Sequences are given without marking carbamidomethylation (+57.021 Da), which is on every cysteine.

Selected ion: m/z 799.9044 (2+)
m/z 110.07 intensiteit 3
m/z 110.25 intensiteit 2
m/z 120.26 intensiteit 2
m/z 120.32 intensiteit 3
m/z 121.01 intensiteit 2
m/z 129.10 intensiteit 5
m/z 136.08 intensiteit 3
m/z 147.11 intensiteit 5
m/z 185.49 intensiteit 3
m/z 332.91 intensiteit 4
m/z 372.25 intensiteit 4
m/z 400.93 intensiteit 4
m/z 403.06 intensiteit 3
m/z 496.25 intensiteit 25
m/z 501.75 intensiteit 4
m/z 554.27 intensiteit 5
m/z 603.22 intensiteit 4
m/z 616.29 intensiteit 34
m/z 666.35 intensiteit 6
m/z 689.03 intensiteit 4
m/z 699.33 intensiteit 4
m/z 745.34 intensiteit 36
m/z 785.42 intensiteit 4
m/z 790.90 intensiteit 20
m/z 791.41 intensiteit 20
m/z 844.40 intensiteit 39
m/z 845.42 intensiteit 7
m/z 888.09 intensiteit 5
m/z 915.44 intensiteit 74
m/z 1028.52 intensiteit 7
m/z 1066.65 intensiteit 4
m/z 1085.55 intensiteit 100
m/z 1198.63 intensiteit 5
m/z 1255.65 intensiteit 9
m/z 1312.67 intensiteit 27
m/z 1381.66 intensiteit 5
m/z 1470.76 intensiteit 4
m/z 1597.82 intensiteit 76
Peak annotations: y1 (147.11), y6 (616.29), y7 (745.34), y8 (844.40), y9 (915.44), y10 (1028.52), y11 (1085.55), y12 (1198.63), y13 (1255.65), y14 (1312.67), b16 (1381.66), y1-H2O (129.10), b7-H2O (496.25), b9-H2O (666.35), precursor-H2O++ (790.90)
Putative peptide: GAGTGGLGLAVEGPS[Formyl]EAK [fairly confident, 85%]
Chemical formula: C67H111N19O26
Theoretical neutral mass: 1597.7948 Da
Intensity explained: 70%
Backbone bonds with an ion: 11 of 17
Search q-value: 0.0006
Source protein: Filamin-A (Flna, Q8BTM8)

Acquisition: Species: Mus musculus. Sample details: material: CD4+ effector T cells; extract: Strep-Tactin affinity purification of PD-1 complexes. Protease for the digest: trypsin. Instrument = Orbitrap Fusion Lumos. Peaks come from MaxQuant's processed lists, in which most multiply charged fragments are given as 1+.